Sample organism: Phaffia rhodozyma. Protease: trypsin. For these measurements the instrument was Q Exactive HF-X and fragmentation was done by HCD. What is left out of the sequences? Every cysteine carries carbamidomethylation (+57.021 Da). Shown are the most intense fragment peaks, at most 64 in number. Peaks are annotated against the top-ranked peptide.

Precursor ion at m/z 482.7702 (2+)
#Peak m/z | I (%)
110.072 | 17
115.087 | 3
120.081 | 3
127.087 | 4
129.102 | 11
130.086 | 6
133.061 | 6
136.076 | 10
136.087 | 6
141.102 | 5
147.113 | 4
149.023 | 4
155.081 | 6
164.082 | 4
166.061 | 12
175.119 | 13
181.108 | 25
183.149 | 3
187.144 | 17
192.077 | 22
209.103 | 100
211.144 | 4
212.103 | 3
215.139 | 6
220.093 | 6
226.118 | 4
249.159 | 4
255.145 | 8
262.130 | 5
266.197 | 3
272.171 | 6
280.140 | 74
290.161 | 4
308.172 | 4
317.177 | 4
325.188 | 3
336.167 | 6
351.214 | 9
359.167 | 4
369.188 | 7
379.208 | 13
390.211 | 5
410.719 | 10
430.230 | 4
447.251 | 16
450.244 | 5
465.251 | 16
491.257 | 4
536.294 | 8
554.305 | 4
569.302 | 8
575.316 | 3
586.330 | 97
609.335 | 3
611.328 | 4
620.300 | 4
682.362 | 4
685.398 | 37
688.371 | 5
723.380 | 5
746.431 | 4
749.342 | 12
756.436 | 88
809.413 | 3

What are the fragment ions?
| m/z | ion |
|---|---|
| 175.119 | y1 +R |
| 586.330 | y5 |
| 685.398 | y6 +V |
| 756.436 | y7 +A |
| 447.251 | y8^2 +H |
| 209.103 | b2 +AH |
| 280.140 | b3 +A |
| 379.208 | b4 +V |
| 359.167 | y3-17 |
| 569.302 | y5-17 |
| 262.130 | b3-18 |
| 181.108 | a2 |
| 351.214 | a4 |
| 183.149 | int(PI-28) |
| 211.144 | int(PI) |
| 308.172 | int(HAV) |
| 325.188 | int(PIN) |
| 110.072 | imm. H |

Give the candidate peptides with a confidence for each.
AHAVPINSR - 99%

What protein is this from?
Phosphotyrosine protein phosphatase (A0A0F7SL26), residues 65 to 73.

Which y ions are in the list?
y1, y5, y6, y7 and y8.